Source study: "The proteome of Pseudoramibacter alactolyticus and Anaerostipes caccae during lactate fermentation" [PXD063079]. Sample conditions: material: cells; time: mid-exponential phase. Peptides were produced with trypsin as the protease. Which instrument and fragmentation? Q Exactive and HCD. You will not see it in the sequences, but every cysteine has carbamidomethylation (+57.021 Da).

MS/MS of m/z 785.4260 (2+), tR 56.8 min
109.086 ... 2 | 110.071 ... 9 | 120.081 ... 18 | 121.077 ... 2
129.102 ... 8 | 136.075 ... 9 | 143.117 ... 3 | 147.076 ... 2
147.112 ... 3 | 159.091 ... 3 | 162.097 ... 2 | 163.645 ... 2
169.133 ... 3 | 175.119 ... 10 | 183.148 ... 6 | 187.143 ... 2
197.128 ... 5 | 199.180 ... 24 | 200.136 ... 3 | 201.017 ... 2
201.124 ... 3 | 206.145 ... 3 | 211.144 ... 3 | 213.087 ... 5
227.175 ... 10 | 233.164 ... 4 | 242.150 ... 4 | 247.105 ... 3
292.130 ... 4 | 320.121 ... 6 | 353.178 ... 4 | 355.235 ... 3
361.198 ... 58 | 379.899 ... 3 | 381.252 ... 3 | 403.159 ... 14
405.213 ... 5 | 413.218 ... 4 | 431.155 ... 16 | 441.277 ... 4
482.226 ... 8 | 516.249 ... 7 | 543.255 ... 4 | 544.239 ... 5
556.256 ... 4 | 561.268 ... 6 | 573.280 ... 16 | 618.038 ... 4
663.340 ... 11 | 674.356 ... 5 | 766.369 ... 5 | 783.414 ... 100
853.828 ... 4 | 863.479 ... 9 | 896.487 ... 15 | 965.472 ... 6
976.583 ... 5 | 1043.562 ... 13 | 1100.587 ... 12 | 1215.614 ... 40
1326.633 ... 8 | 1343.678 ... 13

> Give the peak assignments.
{"783.414": "y6+", "361.198": "y2+", "1215.614": "y10+", "199.180": "a2+", "120.081": "imm. F", "573.280": "y4+", "896.487": "y7+", "1043.562": "y8+", "1343.678": "y11+", "1100.587": "y9+", "663.340": "y11-H2O++", "175.119": "y1+", "227.175": "b2+", "1326.633": "y11-NH3+", "320.121": "int. N[Deamidated]GF", "183.148": "int. IP-CO", "674.356": "b6+", "213.087": "int. PD", "556.256": "y4-NH3+", "242.150": "int. IQ", "355.235": "b3+", "211.144": "int. IP", "159.091": "imm. W"}

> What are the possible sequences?
- LIQN[Deamidated]GFIPLPDWR - 0.99

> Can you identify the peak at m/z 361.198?
For m/z 361.198, the assignment is y2+: the last 2 residues (WR), charge 1+.

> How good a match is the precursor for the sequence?
We calculate m/z 785.4248, so the error is +1.5 ppm.